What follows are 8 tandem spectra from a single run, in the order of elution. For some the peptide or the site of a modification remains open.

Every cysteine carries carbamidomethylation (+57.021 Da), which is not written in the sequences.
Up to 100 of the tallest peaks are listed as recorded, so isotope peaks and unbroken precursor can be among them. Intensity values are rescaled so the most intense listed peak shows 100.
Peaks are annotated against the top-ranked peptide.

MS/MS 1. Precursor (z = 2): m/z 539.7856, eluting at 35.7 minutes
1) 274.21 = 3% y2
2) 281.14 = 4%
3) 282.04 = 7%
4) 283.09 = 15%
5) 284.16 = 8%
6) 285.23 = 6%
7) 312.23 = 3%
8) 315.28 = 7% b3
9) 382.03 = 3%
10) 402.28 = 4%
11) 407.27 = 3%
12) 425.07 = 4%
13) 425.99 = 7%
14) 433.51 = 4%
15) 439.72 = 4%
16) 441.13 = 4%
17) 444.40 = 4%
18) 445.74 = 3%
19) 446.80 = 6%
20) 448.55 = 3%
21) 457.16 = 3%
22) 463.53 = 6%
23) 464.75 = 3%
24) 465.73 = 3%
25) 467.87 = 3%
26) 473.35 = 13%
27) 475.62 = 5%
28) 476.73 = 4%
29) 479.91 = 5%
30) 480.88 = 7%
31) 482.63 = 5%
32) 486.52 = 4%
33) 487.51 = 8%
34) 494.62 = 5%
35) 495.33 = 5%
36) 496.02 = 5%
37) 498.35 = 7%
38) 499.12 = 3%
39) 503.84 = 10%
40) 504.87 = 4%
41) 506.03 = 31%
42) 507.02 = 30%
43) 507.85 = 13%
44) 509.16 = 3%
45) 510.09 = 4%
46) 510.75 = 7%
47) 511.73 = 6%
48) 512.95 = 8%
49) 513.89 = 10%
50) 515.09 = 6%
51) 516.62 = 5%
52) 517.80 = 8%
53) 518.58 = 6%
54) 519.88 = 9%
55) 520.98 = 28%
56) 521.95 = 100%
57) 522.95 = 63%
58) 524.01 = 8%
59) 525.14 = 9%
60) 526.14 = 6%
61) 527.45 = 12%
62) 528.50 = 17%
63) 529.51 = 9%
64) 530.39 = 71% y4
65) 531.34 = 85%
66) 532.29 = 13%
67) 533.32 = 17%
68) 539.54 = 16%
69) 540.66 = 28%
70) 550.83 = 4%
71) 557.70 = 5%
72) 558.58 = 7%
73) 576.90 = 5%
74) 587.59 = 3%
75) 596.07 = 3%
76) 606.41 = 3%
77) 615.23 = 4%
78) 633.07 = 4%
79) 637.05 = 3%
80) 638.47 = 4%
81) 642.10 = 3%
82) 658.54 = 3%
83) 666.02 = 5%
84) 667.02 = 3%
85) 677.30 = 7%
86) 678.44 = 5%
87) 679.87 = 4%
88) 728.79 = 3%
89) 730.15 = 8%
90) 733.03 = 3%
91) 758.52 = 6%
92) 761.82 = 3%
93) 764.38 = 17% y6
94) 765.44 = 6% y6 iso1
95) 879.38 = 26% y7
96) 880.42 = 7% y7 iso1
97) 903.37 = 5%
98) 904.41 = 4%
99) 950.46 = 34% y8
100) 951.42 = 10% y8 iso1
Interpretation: KAN(deam)SFQQVR
Assignment confidence: 85%
Runners-up: KANSFQ(deam)QVR [15%]

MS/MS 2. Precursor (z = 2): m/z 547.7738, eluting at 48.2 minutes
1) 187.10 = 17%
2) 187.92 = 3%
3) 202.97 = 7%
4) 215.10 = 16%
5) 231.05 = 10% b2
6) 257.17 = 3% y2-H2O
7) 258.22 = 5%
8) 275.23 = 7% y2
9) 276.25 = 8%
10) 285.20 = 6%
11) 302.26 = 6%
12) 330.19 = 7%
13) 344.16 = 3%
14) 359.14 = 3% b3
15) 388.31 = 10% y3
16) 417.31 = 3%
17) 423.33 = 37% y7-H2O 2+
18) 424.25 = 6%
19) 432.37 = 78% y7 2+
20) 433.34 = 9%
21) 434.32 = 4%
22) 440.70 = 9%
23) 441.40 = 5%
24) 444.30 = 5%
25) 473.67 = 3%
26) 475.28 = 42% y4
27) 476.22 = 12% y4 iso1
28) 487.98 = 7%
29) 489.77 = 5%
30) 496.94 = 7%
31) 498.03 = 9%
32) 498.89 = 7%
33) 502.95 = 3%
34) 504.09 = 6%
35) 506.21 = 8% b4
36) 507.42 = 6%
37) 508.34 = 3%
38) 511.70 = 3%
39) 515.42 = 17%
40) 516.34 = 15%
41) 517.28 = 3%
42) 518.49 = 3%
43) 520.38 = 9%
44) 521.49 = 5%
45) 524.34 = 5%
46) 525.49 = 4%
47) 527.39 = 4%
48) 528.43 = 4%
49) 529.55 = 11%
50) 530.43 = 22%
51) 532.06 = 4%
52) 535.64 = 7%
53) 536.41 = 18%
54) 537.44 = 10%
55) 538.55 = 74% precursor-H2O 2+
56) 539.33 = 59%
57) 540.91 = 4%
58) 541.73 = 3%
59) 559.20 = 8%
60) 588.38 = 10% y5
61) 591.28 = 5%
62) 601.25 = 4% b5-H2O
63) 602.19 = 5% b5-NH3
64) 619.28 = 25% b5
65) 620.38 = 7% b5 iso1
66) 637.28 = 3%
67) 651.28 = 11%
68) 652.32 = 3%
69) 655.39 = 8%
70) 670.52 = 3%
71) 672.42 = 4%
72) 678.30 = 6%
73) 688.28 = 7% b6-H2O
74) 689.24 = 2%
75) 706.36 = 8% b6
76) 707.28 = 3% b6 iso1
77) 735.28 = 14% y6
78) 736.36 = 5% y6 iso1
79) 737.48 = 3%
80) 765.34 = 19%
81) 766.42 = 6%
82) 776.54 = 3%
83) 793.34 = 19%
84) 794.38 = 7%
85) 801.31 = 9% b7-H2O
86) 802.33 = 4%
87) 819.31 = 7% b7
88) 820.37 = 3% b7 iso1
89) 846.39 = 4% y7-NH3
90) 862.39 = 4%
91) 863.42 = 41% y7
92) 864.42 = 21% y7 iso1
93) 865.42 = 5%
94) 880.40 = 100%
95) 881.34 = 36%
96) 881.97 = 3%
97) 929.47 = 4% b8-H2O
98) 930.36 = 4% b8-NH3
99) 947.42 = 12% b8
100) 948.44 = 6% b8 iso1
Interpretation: TEQM(ox)ISIQK as its M+1 isotope
Assignment confidence: 90%
Runners-up: none close

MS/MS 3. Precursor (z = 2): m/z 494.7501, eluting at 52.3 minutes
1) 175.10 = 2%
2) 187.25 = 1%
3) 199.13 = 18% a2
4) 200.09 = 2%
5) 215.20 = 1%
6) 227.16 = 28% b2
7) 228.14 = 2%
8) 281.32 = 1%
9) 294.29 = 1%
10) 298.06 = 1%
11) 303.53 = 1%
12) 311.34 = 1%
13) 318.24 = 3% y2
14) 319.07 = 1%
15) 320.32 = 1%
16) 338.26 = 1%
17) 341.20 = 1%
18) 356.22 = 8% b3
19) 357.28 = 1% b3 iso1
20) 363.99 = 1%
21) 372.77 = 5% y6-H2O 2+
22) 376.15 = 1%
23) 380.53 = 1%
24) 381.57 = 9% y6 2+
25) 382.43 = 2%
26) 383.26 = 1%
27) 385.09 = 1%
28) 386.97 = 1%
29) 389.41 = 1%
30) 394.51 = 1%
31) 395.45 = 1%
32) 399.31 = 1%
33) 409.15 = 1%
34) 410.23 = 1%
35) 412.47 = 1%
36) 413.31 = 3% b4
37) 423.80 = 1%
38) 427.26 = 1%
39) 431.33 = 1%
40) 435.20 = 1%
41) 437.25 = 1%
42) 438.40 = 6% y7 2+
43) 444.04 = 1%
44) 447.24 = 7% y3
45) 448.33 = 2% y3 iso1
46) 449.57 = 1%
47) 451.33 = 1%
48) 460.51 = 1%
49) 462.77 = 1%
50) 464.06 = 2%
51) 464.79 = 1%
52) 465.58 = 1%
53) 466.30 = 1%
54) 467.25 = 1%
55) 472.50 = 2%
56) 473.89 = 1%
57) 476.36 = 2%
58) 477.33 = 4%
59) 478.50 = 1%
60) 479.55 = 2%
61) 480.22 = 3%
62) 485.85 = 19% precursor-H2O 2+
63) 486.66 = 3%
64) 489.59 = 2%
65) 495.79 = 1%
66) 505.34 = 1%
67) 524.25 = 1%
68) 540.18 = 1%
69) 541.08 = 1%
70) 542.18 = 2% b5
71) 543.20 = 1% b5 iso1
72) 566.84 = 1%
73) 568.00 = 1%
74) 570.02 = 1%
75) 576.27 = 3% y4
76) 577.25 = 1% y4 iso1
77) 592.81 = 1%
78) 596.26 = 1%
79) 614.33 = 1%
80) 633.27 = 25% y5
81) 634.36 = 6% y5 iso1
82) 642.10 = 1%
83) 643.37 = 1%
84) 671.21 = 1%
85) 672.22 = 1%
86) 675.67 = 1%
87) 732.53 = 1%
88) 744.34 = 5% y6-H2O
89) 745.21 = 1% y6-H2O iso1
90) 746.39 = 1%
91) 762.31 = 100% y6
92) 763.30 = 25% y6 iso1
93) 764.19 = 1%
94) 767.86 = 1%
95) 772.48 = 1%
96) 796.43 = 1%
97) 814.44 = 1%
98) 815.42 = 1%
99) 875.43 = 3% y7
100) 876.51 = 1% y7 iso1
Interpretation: LLEGEEE(me)R
Assignment confidence: 85%
Runners-up: none close

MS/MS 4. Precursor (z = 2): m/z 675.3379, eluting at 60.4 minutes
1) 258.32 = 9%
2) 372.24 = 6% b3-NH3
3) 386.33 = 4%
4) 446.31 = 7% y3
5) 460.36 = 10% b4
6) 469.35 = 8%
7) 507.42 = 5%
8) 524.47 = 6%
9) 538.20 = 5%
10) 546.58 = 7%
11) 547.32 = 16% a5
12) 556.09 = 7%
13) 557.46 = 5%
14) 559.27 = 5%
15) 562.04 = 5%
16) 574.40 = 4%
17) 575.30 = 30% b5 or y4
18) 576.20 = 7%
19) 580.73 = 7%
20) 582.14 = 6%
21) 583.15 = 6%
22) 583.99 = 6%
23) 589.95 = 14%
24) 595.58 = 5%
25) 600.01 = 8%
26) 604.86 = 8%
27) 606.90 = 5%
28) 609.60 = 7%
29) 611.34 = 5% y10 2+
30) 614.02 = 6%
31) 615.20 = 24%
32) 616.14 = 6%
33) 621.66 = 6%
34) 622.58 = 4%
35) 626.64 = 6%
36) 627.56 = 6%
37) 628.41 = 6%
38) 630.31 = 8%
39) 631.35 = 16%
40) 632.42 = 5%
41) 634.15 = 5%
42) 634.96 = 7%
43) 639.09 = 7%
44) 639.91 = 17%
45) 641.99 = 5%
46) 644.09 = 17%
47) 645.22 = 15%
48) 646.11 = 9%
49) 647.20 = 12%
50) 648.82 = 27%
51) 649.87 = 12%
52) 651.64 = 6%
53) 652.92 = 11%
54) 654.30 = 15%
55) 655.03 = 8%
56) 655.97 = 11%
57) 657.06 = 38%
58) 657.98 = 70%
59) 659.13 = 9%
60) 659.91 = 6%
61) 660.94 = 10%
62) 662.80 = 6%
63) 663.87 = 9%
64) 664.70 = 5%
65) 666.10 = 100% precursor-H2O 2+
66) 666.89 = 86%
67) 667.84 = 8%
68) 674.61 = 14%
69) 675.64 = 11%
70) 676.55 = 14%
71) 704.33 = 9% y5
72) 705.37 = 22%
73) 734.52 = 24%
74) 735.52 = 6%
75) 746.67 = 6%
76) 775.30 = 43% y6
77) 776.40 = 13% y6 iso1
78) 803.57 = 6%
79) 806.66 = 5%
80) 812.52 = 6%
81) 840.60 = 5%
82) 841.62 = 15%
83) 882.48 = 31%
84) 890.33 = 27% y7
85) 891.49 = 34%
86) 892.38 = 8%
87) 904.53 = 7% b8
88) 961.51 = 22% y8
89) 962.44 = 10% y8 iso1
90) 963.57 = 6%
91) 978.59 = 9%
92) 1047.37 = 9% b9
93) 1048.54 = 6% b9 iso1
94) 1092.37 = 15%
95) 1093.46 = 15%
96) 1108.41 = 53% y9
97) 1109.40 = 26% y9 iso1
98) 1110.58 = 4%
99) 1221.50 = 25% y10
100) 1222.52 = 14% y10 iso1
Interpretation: KLFADAEEE(me)QR
Assignment confidence: 85%
Runners-up: none close

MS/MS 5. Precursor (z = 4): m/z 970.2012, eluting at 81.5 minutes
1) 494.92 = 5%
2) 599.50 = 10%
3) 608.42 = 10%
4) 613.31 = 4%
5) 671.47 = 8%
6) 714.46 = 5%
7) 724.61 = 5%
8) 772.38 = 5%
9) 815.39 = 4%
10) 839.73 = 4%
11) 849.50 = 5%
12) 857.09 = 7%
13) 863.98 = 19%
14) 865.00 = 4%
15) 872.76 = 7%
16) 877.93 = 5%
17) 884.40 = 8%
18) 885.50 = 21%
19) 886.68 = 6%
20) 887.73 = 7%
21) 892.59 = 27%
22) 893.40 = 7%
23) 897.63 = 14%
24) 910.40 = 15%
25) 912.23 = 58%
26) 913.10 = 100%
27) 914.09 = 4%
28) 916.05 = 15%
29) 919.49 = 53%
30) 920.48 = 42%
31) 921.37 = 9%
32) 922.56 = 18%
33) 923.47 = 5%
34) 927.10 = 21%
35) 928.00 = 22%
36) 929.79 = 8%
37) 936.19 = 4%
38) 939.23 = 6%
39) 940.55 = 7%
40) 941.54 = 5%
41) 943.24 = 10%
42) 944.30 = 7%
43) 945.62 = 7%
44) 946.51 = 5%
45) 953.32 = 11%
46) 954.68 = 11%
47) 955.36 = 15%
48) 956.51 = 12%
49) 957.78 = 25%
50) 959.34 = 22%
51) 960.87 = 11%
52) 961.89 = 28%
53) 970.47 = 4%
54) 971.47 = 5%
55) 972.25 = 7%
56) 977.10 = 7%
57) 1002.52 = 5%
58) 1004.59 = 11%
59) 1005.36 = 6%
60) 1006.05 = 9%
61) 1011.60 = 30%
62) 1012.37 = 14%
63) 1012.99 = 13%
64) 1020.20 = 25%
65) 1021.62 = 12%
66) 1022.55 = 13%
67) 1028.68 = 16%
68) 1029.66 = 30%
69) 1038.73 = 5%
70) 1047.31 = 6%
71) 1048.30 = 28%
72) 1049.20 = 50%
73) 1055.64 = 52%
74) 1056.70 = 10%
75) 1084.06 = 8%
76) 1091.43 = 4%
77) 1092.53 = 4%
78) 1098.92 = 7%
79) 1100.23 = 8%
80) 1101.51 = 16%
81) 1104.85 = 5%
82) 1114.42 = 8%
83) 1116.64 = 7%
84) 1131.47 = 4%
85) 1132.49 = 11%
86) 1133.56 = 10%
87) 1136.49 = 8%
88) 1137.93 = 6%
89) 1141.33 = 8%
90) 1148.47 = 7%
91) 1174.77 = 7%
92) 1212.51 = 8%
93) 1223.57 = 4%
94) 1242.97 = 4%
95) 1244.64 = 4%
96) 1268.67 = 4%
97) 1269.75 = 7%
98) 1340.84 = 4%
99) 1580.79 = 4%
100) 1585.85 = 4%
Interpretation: no confident match

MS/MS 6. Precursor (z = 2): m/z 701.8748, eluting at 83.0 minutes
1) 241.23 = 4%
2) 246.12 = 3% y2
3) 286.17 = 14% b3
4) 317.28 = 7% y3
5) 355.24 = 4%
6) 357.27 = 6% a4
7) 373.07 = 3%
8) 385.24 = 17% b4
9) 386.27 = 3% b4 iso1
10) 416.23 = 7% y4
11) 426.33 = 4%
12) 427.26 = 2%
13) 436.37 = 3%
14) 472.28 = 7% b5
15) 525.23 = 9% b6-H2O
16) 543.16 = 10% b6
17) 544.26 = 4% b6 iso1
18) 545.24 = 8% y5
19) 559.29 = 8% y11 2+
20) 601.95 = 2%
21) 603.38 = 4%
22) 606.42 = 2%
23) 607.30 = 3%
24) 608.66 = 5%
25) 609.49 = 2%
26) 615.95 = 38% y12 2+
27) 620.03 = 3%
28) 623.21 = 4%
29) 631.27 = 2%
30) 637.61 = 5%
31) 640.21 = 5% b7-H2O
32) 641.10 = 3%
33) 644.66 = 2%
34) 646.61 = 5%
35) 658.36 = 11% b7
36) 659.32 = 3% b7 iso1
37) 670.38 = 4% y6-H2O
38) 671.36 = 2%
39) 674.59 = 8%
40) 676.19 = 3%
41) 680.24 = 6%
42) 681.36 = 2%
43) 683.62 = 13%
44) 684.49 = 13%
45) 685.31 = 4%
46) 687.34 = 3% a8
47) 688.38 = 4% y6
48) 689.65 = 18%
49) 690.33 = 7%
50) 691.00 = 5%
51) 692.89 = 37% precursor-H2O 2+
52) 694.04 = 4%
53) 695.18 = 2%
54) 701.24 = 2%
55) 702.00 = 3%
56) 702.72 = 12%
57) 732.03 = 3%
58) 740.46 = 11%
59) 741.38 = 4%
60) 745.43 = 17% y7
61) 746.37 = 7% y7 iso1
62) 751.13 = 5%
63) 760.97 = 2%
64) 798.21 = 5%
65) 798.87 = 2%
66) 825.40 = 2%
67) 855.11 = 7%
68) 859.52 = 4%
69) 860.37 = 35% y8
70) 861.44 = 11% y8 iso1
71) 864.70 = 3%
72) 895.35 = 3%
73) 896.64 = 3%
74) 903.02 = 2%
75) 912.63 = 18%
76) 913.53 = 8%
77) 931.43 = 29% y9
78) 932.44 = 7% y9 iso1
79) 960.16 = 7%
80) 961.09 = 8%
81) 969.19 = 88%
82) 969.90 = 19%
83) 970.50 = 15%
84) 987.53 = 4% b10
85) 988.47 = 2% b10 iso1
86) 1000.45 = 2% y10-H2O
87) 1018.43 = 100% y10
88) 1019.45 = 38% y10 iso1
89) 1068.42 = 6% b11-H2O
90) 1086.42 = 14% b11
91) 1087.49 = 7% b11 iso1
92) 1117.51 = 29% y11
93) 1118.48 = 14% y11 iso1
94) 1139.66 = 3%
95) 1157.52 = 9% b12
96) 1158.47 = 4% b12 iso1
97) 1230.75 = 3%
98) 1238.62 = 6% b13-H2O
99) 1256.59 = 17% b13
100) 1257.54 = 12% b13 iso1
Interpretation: TALVSADGE(me)EVAVK
Assignment confidence: 70%
Runners-up: TALVSADGEE(me)VAVK [15%]

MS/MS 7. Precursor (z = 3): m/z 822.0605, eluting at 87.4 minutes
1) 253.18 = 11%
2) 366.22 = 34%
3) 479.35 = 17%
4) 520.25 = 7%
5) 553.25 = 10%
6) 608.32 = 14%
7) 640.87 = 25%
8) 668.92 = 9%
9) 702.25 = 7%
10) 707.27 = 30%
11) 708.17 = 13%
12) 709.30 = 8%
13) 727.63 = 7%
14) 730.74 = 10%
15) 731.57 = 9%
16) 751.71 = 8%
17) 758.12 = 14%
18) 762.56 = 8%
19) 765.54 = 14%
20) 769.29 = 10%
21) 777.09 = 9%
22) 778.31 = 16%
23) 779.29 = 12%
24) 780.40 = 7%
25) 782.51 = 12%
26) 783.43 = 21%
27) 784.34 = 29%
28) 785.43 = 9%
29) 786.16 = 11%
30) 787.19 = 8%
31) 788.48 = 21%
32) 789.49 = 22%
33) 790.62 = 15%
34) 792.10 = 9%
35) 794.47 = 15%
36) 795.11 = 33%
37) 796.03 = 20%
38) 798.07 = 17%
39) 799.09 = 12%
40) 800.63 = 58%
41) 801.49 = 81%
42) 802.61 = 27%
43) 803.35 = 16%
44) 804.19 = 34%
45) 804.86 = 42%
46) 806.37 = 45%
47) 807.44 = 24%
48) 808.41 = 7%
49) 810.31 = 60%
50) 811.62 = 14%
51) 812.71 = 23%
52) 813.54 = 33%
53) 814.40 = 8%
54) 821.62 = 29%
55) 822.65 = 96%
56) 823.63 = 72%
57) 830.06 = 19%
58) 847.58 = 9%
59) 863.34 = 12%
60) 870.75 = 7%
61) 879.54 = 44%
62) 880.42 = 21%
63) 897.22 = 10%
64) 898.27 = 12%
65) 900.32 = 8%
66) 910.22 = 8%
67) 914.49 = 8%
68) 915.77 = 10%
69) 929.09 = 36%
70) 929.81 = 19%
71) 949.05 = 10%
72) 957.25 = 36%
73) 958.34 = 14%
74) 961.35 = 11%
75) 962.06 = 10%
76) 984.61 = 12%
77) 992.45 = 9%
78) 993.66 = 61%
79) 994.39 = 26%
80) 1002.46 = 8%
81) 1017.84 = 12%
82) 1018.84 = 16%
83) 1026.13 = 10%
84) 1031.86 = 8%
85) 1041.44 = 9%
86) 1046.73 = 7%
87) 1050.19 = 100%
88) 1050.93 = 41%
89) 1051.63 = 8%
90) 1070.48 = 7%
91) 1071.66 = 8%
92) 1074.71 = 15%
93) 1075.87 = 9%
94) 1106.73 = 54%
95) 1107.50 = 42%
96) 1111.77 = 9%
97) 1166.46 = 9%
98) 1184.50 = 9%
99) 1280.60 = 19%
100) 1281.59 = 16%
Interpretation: no peptide assigned

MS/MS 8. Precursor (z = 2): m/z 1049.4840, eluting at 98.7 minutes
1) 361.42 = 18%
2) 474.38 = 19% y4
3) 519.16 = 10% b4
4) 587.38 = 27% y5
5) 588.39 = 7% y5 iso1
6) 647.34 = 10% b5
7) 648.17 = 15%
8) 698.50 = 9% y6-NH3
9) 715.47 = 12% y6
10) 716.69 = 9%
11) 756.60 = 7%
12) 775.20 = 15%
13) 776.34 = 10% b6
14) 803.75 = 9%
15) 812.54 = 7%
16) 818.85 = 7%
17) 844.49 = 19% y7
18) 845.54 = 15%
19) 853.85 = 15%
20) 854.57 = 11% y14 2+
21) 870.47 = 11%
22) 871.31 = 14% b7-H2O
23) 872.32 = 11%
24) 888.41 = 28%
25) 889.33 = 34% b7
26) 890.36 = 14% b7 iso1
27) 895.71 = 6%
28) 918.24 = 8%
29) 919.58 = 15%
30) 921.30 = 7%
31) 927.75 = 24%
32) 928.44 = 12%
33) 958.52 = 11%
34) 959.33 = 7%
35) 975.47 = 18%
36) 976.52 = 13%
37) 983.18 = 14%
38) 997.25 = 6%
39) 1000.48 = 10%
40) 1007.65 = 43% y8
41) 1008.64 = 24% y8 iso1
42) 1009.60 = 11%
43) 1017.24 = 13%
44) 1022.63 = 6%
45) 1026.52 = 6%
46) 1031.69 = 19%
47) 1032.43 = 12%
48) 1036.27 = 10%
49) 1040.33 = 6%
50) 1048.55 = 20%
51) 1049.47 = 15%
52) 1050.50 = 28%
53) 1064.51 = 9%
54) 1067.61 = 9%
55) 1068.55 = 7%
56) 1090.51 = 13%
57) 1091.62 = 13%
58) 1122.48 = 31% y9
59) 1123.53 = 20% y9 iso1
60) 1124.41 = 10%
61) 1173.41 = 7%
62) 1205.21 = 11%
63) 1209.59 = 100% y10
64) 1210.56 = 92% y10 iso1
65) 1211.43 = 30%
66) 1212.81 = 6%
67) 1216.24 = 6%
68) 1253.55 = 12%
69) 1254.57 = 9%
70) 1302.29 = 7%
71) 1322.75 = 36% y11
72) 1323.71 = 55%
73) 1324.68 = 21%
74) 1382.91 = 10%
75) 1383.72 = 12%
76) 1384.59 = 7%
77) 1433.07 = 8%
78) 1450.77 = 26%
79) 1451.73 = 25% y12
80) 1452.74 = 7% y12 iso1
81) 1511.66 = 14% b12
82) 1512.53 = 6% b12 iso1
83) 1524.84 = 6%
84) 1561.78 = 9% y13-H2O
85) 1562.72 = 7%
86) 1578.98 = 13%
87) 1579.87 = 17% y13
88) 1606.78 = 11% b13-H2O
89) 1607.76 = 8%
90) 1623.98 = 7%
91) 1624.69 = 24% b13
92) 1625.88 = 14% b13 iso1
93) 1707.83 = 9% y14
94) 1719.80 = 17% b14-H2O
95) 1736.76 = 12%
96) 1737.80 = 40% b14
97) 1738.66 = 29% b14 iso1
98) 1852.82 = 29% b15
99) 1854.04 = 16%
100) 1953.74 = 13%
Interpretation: DQM(ox)QQQ(deam)LSDYEQLLDVK
Assignment confidence: 60%
Runners-up: DQM(ox)QQ(deam)QLSDYEQLLDVK [20%]; DQM(ox)QQQLSDYEQ(deam)LLDVK [5%]

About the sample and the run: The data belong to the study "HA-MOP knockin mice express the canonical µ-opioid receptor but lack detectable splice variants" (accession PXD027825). Sample: Mus musculus. HA-tagged mu-opioid receptor (HA-MOP) knock-in mice were used to immunoisolate the receptor from brain, to map agonist-induced phosphorylation and to look for peptides of proposed C-terminal splice variants. Mice received saline, morphine, fentanyl or etonitazene, and the HA-MOP gel band of each brain immunoprecipitate was analysed by repeated nanoLC-MS/MS injections. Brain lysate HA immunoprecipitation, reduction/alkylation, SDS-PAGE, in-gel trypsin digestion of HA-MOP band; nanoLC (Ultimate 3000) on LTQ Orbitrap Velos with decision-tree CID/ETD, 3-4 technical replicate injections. The sample: material: brain HA immunoprecipitate, HA-MOP gel band; genotype: HA-MOP knock-in (HA-tagged Oprm1); treatment: etonitazene; dose: 30 µg/kg i.p; time: 30 min; extract: anti-HA immunoprecipitation, in-gel tryptic digest. Proteolytic enzyme: trypsin. Which instrument and fragmentation? LTQ Orbitrap Velos and CID. The fragment scans are low resolution (about ±0.5 m/z).